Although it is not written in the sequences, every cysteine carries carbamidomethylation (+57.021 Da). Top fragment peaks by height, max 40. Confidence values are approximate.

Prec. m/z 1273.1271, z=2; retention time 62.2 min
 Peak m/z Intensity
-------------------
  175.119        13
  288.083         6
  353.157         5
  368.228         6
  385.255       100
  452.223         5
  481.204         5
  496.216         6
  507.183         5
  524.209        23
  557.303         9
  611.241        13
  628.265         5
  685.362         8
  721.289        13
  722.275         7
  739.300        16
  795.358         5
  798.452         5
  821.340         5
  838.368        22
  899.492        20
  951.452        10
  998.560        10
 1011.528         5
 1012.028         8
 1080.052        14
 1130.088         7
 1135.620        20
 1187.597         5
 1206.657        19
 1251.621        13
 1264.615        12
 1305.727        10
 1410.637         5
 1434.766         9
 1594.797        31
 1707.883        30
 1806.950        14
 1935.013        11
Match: [Carbamyl]-EDVHSQVICEVAHVTLQGDPLR
Estimated confidence: secure
Other possibilities: none close
Elemental formula: C107H173N33O37S
Error: +0.2 ppm
Backbone bonds with an ion: 18 of 21
Stretches of unproven order: E1-D2, G18-D19, P20-L21
Annotation:
175.119	y1
288.083	b2
353.157	internal HSQ
368.228	y3-NH3
385.255	y3
452.223	internal VHSQ
496.216	a4
524.209	b4
557.303	y5
611.241	b5
685.362	y6
721.289	b6-H2O
722.275	b6-NH3
739.300	b6
798.452	y7
821.340	b7-NH3
838.368	b7
899.492	y8
951.452	b8
998.560	y9
1011.528	y18²⁺
1012.028	y18²⁺ 13C
1080.052	y19²⁺
1135.620	y10
1206.657	y11
1264.615	p-NH3²⁺
1305.727	y12
1410.637	b12
1434.766	y13
1594.797	y14
1707.883	y15
1806.950	y16
1935.013	y17

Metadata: The sample was prepared from Homo sapiens. Recorded for this sample: clinical group: histologically normal; time: adult; material: monocytes; extract: basic reversed-phase peptide fractionation; method: basic reversed-phase fractionation, LTQ Orbitrap Elite; fraction: 14. The protease here was trypsin. Precursor fragmentation: HCD.